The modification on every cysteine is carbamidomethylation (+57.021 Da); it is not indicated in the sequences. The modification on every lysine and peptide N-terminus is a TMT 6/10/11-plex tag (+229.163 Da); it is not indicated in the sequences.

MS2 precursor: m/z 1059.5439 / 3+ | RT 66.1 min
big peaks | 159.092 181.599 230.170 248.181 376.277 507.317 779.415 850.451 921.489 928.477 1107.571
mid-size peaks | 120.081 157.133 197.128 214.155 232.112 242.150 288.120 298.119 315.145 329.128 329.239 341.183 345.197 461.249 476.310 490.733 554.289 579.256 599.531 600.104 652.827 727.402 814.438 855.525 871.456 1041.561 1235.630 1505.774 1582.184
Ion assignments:
m/z 120.081: imm F
m/z 159.092: imm W
m/z 214.155: int. LQ-CO
m/z 230.170: tag ion
m/z 242.150: int. LQ
m/z 288.120: int. SEA
m/z 315.145: int. WQ
m/z 329.239: b1
m/z 376.277: y1
m/z 476.310: b2
m/z 507.317: y2
m/z 727.402: y4
m/z 779.415: b5
m/z 814.438: y5
m/z 850.451: b6
m/z 871.456: y6
m/z 921.489: b7
m/z 928.477: y7
m/z 1041.561: y8
m/z 1107.571: b8
m/z 1235.630: b9
Interpretation: VFSSEAAWQCVSEALQILGGSGYMK - secure
Modifications: only the fixed ones; Formula: C136[13C]8H224N32[15N]2O42S2; Monoisotopic mass: 3175.6088 Da; Error: +0.3 ppm; Bond coverage: 14 of 24; Organism: Rattus norvegicus; Stretches of unproven order: S3-E5, C10-I17, G22-Y23

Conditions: The sample material stems from Rattus norvegicus. Conditions of this sample: material: whole brain. Peptides were produced with trypsin as the protease. Data were collected with HCD fragmentation on Orbitrap Fusion.